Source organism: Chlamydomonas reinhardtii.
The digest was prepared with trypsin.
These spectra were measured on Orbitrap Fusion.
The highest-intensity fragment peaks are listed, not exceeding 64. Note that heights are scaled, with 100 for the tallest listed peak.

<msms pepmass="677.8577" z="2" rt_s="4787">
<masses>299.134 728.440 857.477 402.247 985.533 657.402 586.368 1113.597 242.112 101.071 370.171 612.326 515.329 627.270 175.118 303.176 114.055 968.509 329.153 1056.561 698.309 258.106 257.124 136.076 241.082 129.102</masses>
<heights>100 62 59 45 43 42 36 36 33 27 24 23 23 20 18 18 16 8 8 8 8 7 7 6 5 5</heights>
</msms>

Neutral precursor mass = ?
By the relation M = (m/z − 1.00728) × 2, M is 1353.701 Da.

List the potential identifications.
[Acetyl]-AQGAQEAAAIVQR
P(correct): 99%
Other candidates: n/a

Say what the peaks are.
y1: 175.12
y2: 303.18
y3: 402.25
y4: 515.33
y5: 586.37
y6: 657.40
y7: 728.44
y8: 857.48
y9: 985.53
y11: 1113.60
b1: 114.06
b2: 242.11
b3: 299.13
b4: 370.17
b6: 627.27
b7: 698.31
y9-NH3: 968.51
y12-H2O^2: 612.33
QGA internal: 257.12
QE internal: 258.11
Imm-Q: 101.07

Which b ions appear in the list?
b1, b2, b3, b4, b6 and b7.

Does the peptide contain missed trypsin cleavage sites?
Zero missed sites.

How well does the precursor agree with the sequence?
Expected m/z 677.8573; deviation +0.6 ppm.

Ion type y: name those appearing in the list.
y1, y2, y3, y4, y5, y6, y7, y8, y9 and y11.